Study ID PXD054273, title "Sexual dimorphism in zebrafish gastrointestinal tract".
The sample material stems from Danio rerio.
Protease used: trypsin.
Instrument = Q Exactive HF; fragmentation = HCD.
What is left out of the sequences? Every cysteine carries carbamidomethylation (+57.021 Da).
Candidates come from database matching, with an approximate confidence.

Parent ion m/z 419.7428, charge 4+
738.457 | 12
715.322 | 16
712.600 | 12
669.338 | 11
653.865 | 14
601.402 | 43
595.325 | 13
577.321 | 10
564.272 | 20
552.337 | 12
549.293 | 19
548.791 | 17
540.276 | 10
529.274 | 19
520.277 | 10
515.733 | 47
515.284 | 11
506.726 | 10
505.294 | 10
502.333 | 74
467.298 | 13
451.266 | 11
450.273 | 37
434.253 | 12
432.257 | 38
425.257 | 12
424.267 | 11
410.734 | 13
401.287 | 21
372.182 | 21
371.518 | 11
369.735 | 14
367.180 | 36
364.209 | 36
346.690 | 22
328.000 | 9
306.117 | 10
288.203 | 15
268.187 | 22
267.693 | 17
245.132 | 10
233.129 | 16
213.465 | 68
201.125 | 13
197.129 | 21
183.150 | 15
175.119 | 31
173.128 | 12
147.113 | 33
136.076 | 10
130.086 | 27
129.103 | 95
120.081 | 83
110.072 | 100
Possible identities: {"QLKPINDEHVTIIR": "99%"}
Mods: none; Elemental formula: C74H126N22O22; Monoisotopic mass: 1674.9417 Da; Backbone bonds with an ion: 10 of 13; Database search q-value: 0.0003; Source protein: Carboxypeptidase B (cpb1, F1QJN9); Residues: 27-40; Species: Danio rerio; Neutral mass: 1674.942 Da; Peptide ends: one end was not made by the enzyme; Order not fixed by the main ion series: Q1-K3, N6-D7
Fragment assignments: 175.119 [y1], 288.203 [y2], 401.287 [y3], 502.333 [y4], 601.402 [y5], 738.457 [y6], 369.735 [y6^2], 434.253 [y7^2], 548.791 [y9^2], 653.865 [y11^2], 467.298 [b4], 540.276 [y9-17^2], 450.273 [b4-17], 529.274 [b9-18^2], 451.266 [internal HVTI], 110.072 [imm. H], 549.293 [y9^2+i]